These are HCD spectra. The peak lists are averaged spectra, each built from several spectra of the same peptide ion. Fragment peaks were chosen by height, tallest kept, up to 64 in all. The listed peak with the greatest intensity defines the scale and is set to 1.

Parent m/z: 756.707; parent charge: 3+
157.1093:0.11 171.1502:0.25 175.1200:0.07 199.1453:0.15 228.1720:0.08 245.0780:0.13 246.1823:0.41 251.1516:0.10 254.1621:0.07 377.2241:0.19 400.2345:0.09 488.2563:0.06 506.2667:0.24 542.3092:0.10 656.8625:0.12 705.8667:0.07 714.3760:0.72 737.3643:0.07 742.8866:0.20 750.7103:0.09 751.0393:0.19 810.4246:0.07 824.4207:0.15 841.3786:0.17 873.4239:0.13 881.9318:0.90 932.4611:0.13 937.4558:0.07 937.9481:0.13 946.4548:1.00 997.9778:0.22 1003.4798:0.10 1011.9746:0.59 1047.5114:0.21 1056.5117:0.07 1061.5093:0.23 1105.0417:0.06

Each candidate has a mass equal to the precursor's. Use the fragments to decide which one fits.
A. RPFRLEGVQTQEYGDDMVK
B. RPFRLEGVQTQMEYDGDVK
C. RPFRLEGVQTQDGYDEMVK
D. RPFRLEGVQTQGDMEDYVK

Answer C: RPFRLEGVQTQDGYDEMVK. Tally of matched b and y ions: 10 for A, 8 for B, 16 for C and 9 for D.

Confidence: 99%
Peak annotations: y2-H2O (228.17), int DE (245.08), y2 (246.18), b2 (254.16), y3 (377.22), b6^2 (400.23), y4-H2O (488.26), y4 (506.27), b9^2 (542.31), b11^2 (656.86), b12-NH3^2 (705.87), b12^2 (714.38), b13^2 (742.89), p-H2O^3 (750.71), p-NH3^3 (751.04), b14^2 (824.42), y7 (841.38), b15-NH3^2 (873.42), b15^2 (881.93), b16-H2O^2 (937.46), b16-NH3^2 (937.95), b16^2 (946.45), b17^2 (1011.97), y18-H2O^2 (1047.51), y18^2 (1056.51), b18^2 (1061.51)